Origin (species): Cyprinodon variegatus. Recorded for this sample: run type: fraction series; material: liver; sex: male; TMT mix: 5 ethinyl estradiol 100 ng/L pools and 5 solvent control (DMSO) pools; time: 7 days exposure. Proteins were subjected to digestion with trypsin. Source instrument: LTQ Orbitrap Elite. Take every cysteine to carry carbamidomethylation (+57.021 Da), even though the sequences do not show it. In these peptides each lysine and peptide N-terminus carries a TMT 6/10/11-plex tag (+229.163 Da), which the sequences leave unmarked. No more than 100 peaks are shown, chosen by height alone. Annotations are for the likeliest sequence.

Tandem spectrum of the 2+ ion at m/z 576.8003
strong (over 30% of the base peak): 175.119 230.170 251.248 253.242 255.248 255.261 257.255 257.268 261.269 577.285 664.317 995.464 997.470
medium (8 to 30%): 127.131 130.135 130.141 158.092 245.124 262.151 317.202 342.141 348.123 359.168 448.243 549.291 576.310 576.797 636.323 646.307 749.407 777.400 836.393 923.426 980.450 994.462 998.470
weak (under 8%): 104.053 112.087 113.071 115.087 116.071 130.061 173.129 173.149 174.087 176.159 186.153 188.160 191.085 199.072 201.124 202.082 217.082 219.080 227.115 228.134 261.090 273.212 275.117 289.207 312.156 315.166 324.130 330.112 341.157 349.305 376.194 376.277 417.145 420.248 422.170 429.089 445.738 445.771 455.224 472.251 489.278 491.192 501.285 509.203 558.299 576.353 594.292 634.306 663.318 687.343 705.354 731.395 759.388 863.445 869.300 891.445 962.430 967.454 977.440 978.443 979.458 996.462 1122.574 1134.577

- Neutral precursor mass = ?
  From (m/z − 1.00728) × 2 we get 1151.586 Da.

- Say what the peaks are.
  175.119 (y1 +R) | 262.151 (y2 +S) | 376.194 (y3 +N) | 489.278 (y4 +I) | 705.354 (y6 +ES) | 836.393 (y7 +M) | 317.202 (b1 +S) | 448.243 (b2 +M) | 664.317 (b4 +ES) | 777.400 (b5 +I) | 891.445 (b6 +N) | 158.092 (y1-17) | 245.124 (y2-17) | 359.168 (y3-17) | 472.251 (y4-17) | 558.299 (y5-18) | 687.343 (y6-18) | 646.307 (b4-18) | 759.388 (b5-18) | 289.207 (a1) | 420.248 (a2) | 549.291 (a3) | 636.323 (a4) | 749.407 (a5) | 863.445 (a6) | 576.797 (parent(2+)) | 315.166 (int(SIN)) | 330.112 (int(MES-18)) | 348.123 (int(MES)) | 104.053 (immonium M) | 112.087 (immonium R-17) | 230.170 (intact tag) | 127.131 (reporter) | 130.135 (reporter) | 130.141 (reporter)

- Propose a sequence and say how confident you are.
  SMESINSR
Est. probability: 99%

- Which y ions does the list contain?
  y1, y2, y3, y4, y6 and y7.

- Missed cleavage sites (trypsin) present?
  There are none.

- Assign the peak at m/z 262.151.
  The annotation at m/z 262.151 is y2, which stands for the last 2 residues (SR), charge 1+.